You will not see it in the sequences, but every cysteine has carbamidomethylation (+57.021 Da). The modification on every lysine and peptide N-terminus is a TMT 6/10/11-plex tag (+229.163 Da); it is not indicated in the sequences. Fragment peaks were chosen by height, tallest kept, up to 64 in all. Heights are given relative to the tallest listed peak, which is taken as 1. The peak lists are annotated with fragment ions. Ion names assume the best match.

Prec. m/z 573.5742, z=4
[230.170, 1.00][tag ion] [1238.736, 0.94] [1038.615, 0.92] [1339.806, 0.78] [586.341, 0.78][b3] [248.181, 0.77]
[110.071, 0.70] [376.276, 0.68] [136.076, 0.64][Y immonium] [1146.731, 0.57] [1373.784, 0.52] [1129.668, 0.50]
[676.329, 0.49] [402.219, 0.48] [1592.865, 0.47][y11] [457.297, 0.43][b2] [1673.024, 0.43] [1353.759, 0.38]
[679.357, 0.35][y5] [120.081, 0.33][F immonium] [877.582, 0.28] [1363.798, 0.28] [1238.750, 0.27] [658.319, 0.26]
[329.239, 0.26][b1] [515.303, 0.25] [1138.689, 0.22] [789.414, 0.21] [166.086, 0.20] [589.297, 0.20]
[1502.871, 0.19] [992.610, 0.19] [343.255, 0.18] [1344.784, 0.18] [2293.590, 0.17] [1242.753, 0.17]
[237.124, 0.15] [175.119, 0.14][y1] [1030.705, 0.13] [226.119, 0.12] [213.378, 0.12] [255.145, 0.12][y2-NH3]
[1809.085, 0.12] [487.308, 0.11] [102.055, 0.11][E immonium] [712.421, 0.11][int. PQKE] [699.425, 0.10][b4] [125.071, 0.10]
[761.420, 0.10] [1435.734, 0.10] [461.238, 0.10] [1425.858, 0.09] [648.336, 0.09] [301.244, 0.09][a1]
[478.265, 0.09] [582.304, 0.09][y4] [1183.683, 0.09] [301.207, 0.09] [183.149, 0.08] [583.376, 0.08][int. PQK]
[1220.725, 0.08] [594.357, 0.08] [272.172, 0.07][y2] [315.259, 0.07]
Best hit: VQEIPQKETTPFYPR
Confidence: strong
Not ruled out: none close
Mods: only the fixed ones | Chemical formula: C100[13C]8H169N23[15N]2O29 | Error: -2.2 ppm | Share of listed intensity explained: 28% | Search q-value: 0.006 | From protein: GDP-mannose 4,6 dehydratase (GMDS, O60547) | Protein positions: 162-176 | Protein's organism: Homo sapiens | Neutral mass: 2290.268 Da

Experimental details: The sample analysed here came from Homo sapiens. Conditions of this sample: material: esophageal biopsy; multiplexed: Barrett's esophagus, paired adjacent normal and non-Barrett's control biopsies. Proteolysis was carried out with trypsin. The spectra were recorded on Q Exactive HF-X. Fragment m/z values are singly charged equivalents where a charge could be assigned, and as recorded otherwise.